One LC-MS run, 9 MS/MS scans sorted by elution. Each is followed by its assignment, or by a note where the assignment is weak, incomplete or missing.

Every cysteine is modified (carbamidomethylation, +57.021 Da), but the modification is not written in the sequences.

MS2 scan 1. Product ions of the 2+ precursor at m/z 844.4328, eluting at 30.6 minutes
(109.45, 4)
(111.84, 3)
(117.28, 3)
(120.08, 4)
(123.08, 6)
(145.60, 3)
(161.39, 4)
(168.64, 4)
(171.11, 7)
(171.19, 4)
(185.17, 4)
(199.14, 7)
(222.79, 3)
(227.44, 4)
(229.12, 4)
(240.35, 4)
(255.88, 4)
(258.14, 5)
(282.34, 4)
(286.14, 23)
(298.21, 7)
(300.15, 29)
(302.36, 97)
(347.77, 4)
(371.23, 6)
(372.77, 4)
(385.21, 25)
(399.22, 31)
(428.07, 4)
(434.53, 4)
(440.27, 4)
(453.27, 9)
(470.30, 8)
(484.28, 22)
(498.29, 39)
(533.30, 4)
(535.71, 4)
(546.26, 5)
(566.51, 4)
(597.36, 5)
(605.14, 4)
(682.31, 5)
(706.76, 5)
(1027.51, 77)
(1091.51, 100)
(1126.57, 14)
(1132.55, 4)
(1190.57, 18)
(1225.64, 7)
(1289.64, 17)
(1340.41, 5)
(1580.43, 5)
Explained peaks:
- y9, 1091.51
- y9++, 546.26
- y10 +V, 1190.57
- y11 +V, 1289.64
- b2 +IG, 171.11
- b3 +E, 300.15
- b4 +V, 399.22
- b5 +V, 498.29
- b6 +V, 597.36
- y9-CH4SO, 1027.51
- y10-CH4SO, 1126.57
- y11-CH4SO, 1225.64
- a4, 371.23
- a5, 470.30
- int GEV, 286.14
- int VVV, 298.21
- int GEVV, 385.21
Likeliest peptide: IGEVVVPSEEVVEM(+15.99)R (90%)
Elemental formula: C72H122N18O26S; Theoretical neutral mass: 1686.8498 Da; Mass error: +0.7 ppm; Intensity explained: 61%; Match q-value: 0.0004

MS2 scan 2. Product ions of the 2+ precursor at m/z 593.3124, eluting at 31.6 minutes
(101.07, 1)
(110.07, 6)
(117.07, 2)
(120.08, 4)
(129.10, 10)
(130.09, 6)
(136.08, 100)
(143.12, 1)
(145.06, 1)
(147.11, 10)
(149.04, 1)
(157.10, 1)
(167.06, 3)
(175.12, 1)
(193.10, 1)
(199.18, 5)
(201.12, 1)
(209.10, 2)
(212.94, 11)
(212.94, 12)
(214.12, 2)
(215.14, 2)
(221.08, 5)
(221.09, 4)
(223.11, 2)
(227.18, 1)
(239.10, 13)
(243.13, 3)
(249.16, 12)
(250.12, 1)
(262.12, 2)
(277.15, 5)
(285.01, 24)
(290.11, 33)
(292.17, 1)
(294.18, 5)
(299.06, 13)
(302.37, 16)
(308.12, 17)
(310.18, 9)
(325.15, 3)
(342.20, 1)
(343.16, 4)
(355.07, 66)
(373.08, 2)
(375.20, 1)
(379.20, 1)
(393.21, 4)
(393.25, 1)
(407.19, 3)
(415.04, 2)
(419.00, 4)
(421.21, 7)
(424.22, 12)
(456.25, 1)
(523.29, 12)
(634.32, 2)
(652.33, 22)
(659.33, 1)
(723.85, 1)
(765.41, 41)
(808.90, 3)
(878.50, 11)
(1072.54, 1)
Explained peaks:
- y1 +K, 147.11
- y2 +Y, 310.18
- y3 +N, 424.22
- y4 +V, 523.29
- y5 +E, 652.33
- y6 +I, 765.41
- y7 +L, 878.50
- b2 +GS, 145.06
- b3 +Y, 308.12
- b4 +L, 421.21
- y1-H2O, 129.10
- y1-NH3, 130.09
- y2-H2O, 292.17
- y3-NH3, 407.19
- y5-H2O, 634.32
- b3-H2O, 290.11
- a2, 117.07
- a4, 393.21
- int LI-CO, 199.18
- int VN, 214.12
- int IE-CO, 215.14
- int LI, 227.18
- int IE, 243.13
- int YL-CO, 249.16
- int YL, 277.15
- int EVN-H2O, 325.15
- int IEV, 342.20
- int EVN, 343.16
- int IEVN, 456.25
- immonium Y, 136.08
Likeliest peptide: GSYLIEVNYK (99%)
Elemental formula: C55H84N12O17; Theoretical neutral mass: 1184.6077 Da; Mass error: +2.1 ppm; Intensity explained: 61%; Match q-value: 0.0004

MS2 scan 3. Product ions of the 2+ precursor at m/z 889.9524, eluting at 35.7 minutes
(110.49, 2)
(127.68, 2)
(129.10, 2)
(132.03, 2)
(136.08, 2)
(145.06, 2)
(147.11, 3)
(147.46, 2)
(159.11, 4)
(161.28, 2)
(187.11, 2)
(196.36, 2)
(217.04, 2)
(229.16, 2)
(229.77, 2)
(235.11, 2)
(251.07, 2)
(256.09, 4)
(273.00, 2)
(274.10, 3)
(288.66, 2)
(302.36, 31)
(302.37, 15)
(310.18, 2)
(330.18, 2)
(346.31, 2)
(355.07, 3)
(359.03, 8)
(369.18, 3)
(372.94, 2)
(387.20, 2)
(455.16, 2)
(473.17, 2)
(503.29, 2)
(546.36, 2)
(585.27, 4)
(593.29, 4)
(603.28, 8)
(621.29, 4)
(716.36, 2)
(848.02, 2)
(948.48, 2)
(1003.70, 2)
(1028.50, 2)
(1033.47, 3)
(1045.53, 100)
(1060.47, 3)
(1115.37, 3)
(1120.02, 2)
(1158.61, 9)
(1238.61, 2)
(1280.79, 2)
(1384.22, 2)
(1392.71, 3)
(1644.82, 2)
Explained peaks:
- y4, 503.29
- y9, 948.48
- y10 +P, 1045.53
- y11 +I, 1158.61
- y13 +SF, 1392.71
- b2 +GS, 145.06
- b3 +E, 274.10
- b6 +ISF, 621.29
- y10-NH3, 1028.50
- b3-H2O, 256.09
- b4-H2O, 369.18
- b6-H2O, 603.28
- b7-H2O, 716.36
- a6, 593.29
- int SF, 235.11
Likeliest peptide: GSEISFIPGATSEQSLR (90%)
Elemental formula: C76H123N21O28; Theoretical neutral mass: 1777.8846 Da; Mass error: +3.1 ppm; Intensity explained: 53%; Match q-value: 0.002

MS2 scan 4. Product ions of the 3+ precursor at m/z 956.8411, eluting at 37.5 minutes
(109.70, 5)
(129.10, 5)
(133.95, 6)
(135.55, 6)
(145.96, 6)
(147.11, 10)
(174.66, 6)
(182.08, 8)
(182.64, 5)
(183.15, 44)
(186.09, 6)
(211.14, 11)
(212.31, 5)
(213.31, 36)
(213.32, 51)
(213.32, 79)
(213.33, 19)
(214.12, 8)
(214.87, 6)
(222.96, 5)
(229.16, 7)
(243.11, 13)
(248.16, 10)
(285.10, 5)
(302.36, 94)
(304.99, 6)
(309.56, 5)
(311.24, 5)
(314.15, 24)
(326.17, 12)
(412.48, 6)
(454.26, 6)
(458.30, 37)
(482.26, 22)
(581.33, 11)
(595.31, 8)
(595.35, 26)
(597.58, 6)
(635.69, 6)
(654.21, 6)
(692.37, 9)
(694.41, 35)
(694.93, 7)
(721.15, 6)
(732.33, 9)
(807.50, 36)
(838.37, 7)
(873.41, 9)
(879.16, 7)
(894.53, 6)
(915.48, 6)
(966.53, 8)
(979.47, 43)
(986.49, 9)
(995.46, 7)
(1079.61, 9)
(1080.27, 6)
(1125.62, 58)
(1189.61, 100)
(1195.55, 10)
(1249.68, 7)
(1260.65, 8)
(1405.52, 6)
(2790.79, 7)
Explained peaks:
- y1 +K, 147.11
- y2 +T, 248.16
- y4 +PI, 458.30
- y6 +SM(+15.99), 692.37
- y9 +TGE, 979.47
- y11 +PI, 1189.61
- y11++, 595.31
- y12 +A, 1260.65
- b2 +IP, 211.14
- b6, 595.35
- b7 +V, 694.41
- b8 +I, 807.50
- b9 +S, 894.53
- b11 +GQ, 1079.61
- y1-H2O, 129.10
- y9-CH4SO, 915.48
- y11-CH4SO, 1125.62
- b13-H2O, 1249.68
- a2, 183.15
- int NQA, 314.15
- int PLD, 326.17
- int PLDGV, 482.26
- int PLDGVV, 581.33
Likeliest peptide: IPLDGVVISGQSTVNQAPITGESM(+15.99)PITK (90%)
Elemental formula: C124H210N32O43S; Theoretical neutral mass: 2867.4950 Da; Mass error: +2.2 ppm; Intensity explained: 51%; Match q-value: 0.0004

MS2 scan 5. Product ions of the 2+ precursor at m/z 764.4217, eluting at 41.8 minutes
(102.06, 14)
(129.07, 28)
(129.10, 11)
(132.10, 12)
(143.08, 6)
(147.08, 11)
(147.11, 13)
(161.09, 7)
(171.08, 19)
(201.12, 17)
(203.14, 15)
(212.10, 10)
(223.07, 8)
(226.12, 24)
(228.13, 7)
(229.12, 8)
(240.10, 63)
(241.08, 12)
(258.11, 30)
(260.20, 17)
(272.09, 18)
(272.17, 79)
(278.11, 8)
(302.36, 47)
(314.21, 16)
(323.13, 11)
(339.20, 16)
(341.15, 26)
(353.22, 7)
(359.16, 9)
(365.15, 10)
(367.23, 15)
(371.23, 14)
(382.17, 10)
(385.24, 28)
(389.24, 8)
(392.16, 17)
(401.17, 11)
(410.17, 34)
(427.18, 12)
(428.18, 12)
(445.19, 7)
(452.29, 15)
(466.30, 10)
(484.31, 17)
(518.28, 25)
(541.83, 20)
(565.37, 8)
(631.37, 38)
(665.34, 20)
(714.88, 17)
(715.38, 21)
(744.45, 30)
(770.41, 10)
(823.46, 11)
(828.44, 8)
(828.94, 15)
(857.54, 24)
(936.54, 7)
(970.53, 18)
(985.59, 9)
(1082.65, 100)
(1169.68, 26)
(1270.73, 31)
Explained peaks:
- y1 +K, 147.11
- y2 +L, 260.20
- y3 +E, 389.24
- y4 +E, 518.28
- y5 +I, 631.37
- y6 +I, 744.45
- y7 +L, 857.54
- y8 +Q, 985.59
- y9 +P, 1082.65
- y9++, 541.83
- y10 +S, 1169.68
- y11 +T, 1270.73
- b2 +EQ, 258.11
- b3 +T, 359.16
- y1-H2O, 129.10
- y3-H2O, 371.23
- b2-H2O, 240.10
- b2-NH3, 241.08
- b3-H2O, 341.15
- b4-H2O, 428.18
- a1, 102.06
- int PQ, 226.12
- int PQL, 339.20
- int PQLI, 452.29
- int PQLII, 565.37
Likeliest peptide: EQTSPQLIIEELK (99%)
Elemental formula: C67H114N16O24; Theoretical neutral mass: 1526.8192 Da; Mass error: +6.3 ppm; Intensity explained: 48%; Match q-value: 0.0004

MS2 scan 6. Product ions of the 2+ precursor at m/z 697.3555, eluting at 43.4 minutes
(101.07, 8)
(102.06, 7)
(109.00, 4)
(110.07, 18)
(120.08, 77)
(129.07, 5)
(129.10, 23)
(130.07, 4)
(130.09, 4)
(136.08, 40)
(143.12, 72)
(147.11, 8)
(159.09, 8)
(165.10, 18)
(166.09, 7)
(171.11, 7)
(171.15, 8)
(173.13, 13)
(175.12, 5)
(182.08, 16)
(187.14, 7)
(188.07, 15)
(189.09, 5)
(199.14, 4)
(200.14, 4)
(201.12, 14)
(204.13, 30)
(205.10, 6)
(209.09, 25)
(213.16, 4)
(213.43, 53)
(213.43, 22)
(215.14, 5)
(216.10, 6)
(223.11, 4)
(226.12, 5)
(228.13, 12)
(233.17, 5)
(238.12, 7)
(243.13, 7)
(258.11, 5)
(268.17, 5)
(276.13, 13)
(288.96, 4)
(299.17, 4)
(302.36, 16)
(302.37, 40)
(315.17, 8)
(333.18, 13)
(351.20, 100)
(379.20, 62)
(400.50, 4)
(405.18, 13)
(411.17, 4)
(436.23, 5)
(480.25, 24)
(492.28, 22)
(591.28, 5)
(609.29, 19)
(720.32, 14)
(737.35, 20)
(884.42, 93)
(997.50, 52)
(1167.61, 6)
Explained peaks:
- y1 +K, 147.11
- y2 +G, 204.13
- y3 +E, 333.18
- y4 +F, 480.25
- y5 +E, 609.29
- y6 +Q, 737.35
- y7 +F, 884.42
- y8 +L, 997.50
- y10 +GL, 1167.61
- y1-H2O, 129.10
- y1-NH3, 130.09
- y3-H2O, 315.17
- y5-H2O, 591.28
- y6-NH3, 720.32
- b2-H2O, 209.09
- b4-H2O, 379.20
- b5-H2O, 492.28
- a1, 102.06
- int GL-CO, 143.12
- int GL, 171.11
- int QE, 258.11
- int PGL, 268.17
- int FQ, 276.13
- int FQE, 405.18
- immonium Q, 101.07
- immonium F, 120.08
Likeliest peptide: EPGLLFQEFEGK (99%)
Elemental formula: C65H96N14O20; Theoretical neutral mass: 1392.6925 Da; Mass error: +2.8 ppm; Intensity explained: 55%; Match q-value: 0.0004

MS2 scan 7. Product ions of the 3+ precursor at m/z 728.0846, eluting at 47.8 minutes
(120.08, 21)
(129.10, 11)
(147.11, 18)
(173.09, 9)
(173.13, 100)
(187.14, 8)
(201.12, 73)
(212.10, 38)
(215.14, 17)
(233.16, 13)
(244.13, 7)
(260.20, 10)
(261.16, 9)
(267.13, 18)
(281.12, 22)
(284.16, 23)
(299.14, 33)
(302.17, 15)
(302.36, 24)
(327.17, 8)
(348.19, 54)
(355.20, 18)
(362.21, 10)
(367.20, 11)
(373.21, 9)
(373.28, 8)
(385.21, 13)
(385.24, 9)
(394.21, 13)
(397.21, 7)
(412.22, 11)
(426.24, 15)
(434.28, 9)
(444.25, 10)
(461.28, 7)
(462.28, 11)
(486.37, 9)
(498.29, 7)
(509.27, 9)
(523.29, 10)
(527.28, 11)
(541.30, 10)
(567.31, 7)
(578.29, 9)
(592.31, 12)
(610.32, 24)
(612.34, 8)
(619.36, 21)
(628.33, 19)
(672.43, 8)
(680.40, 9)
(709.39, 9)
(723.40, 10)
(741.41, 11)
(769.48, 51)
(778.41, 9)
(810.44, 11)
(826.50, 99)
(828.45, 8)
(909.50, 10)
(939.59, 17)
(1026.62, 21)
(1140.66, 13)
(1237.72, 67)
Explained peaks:
- y1 +K, 147.11
- y2 +L, 260.20
- y3 +L, 373.28
- y3++, 187.14
- y4 +L, 486.37
- y6 +GE, 672.43
- y7 +P, 769.48
- y7++, 385.24
- y8 +G, 826.50
- y9 +L, 939.59
- y10 +S, 1026.62
- y11 +N, 1140.66
- y12 +P, 1237.72
- y12++, 619.36
- b2 +SI, 201.12
- b3 +T, 302.17
- b4 +A, 373.21
- b5 +A, 444.25
- y1-H2O, 129.10
- b3-H2O, 284.16
- b4-H2O, 355.20
- b5-H2O, 426.24
- b6-H2O, 527.28
- b7-H2O, 628.33
- b8-H2O, 741.41
- b9-H2O, 828.45
- a2, 173.13
- int TA, 173.09
- int PN, 212.10
- int IT, 215.14
- int TAA, 244.13
- int PNS-H2O, 281.12
- int PNS, 299.14
- int PGEL, 397.21
- int PNSL, 412.22
Likeliest peptide: SITAATTISVPNSLGPGELLLK (99%)
Elemental formula: C97H168N24O32; Theoretical neutral mass: 2181.2256 Da; Mass error: +2.9 ppm; Intensity explained: 69%; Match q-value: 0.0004

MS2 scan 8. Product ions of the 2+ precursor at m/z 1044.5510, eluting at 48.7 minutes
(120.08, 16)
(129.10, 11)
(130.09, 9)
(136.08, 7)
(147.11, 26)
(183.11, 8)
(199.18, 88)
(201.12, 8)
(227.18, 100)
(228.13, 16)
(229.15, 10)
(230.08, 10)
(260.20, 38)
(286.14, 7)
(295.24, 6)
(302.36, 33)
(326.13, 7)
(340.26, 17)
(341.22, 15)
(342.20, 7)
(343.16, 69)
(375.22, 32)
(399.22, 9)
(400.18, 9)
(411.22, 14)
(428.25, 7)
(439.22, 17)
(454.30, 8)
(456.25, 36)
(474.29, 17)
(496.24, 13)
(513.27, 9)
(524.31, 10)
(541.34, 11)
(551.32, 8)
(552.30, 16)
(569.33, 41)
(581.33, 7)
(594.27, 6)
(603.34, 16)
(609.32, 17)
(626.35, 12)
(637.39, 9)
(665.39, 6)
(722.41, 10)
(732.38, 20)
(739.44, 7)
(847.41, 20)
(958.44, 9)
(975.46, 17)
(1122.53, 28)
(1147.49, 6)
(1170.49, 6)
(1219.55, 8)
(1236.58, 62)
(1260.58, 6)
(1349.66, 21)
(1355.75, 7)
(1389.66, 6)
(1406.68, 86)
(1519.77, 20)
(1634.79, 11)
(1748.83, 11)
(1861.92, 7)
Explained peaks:
- y1 +K, 147.11
- y2 +L, 260.20
- y3 +D, 375.22
- y4 +V, 474.29
- y5 +E, 603.34
- y6 +E, 732.38
- y7 +D, 847.41
- y8 +Q, 975.46
- y9 +F, 1122.53
- y10 +N, 1236.58
- y11 +L, 1349.66
- y12 +G, 1406.68
- y13 +L, 1519.77
- y14 +D, 1634.79
- y15 +N, 1748.83
- y16 +L, 1861.92
- b2 +II, 227.18
- b3 +L, 340.26
- b4 +N, 454.30
- b5 +D, 569.33
- b7 +LG, 739.44
- y1-H2O, 129.10
- y1-NH3, 130.09
- y8-NH3, 958.44
- y10-NH3, 1219.55
- y12-NH3, 1389.66
- b5-H2O, 551.32
- b5-NH3, 552.30
- b6-NH3, 665.39
- b7-NH3, 722.41
- a2, 199.18
- a5, 541.34
- int LN, 228.13
- int ND, 230.08
- int DLG, 286.14
- int ILN, 341.22
- int LND, 343.16
- int DLGL, 399.22
- int NDLG, 400.18
- int ILND, 456.25
- immonium F, 120.08
Likeliest peptide: IILNDLGLNFQDEEVDLK (99%)
Elemental formula: C93H150N22O32; Theoretical neutral mass: 2087.0787 Da; Mass error: +4.2 ppm; Intensity explained: 81%; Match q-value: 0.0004

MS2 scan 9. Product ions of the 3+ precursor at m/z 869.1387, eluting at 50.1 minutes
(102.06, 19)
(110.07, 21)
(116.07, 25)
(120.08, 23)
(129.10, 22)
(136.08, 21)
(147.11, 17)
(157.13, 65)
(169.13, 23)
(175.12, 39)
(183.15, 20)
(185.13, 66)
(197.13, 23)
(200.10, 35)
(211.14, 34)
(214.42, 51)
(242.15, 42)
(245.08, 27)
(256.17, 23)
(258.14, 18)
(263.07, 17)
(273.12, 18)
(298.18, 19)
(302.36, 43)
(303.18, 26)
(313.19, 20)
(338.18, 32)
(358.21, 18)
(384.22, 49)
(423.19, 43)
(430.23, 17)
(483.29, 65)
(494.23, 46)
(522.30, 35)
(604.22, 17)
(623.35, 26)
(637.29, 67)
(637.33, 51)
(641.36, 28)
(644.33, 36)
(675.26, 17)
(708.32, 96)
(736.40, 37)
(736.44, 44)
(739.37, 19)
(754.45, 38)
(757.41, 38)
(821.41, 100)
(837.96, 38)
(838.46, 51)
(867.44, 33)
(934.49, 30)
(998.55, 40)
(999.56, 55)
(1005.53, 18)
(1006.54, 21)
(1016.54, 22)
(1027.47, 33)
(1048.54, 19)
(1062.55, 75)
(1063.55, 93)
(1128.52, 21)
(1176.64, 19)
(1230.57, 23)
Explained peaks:
- y1 +R, 175.12
- y2 +Q, 303.18
- y9, 1016.54
- y15++, 837.96
- b2 +IP, 211.14
- a2, 183.15
- immonium E, 102.06
- immonium H, 110.07
- immonium Y, 136.08
- y15++ iso1, 838.46
Likeliest peptide: IPVTYDEIPPTLIHALIATEDQR (60%); alternatively something else (40%)

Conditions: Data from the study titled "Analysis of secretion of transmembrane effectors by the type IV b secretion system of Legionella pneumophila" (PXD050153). Species of origin: Legionella pneumophila. Enzymatic digestion was performed using trypsin. The instrument in this experiment was Q Exactive; ions were fragmented by HCD.